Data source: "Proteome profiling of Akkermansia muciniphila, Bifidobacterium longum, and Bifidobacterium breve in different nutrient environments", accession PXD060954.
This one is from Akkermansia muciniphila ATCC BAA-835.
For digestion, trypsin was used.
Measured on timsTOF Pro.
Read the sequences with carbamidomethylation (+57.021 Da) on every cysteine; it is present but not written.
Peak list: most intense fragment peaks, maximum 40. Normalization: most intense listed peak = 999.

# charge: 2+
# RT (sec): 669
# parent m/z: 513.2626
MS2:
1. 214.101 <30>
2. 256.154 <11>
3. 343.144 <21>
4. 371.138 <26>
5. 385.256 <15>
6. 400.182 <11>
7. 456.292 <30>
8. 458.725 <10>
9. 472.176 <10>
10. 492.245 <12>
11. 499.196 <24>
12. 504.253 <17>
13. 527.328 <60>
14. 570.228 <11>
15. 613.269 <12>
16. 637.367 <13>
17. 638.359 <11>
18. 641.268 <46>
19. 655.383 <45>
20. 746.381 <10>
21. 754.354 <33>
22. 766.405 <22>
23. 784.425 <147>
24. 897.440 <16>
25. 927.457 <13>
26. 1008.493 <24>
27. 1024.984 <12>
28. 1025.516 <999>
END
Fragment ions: 385.256: y3, 456.292: y4, 527.328: y5, 655.383: y6, 371.138: b3, 499.196: b4, 570.228: b5, 641.268: b6, 754.354: b7, 638.359: y6-17, 343.144: a3, 504.253: precursor-18^2, 1025.516: precursor
Best candidate: QME(-h2o)QAALPR (30%)